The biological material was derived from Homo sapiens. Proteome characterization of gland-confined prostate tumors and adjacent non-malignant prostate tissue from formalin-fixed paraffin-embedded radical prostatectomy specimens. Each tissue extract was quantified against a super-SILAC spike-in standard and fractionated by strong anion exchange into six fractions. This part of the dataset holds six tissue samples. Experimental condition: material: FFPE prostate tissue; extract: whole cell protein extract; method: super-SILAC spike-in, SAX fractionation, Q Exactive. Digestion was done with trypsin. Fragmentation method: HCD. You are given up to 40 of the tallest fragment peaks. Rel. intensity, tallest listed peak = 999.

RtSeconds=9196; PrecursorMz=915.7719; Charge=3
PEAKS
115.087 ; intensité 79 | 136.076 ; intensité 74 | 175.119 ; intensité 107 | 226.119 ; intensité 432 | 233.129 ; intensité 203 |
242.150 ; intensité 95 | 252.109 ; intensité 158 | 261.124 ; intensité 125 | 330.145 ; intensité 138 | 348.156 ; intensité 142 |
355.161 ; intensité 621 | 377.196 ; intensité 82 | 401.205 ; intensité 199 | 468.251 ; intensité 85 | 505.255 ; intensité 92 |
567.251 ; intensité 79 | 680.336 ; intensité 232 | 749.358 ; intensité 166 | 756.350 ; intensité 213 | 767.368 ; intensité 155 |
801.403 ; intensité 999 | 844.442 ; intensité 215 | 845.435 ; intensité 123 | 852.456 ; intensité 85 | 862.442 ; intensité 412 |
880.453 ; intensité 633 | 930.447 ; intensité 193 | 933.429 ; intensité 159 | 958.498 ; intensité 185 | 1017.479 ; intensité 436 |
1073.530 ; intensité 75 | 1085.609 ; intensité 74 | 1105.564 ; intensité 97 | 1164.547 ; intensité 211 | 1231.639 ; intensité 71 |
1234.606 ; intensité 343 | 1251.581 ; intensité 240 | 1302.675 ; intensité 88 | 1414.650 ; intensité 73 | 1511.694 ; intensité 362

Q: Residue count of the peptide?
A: It has 24 residues.

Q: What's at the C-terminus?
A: Arginine (R).

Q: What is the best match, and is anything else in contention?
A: NHN[+0.9840]SLLSLPQEPYSFSEPAQQAMR
Confidence in the match: 95%
Lower-ranked matches: nothing close

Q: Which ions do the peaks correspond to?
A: 136.076 imm(Y) | 175.119 y1+ | 226.119 int. PQ | 233.129 int. PY-CO | 252.109 b2+ | 261.124 int. PY | 330.145 int. PYS-H2O | 348.156 int. PYS | 355.161 int. PQE | 377.196 y3+ | 401.205 y7++ | 505.255 y4+ | 567.251 b5+ | 680.336 b6+ | 749.358 b7-H2O+ | 756.350 y13++ | 767.368 b7+ | 801.403 y7+ | 852.456 a8+ | 862.442 b8-H2O+ | 880.453 b8+ | 930.447 y8+ | 933.429 y16++ | 1017.479 y9+ | 1105.564 b10+ | 1164.547 y10+ | 1234.606 b11+ | 1251.581 y11+ | 1414.650 y12+ | 1511.694 y13+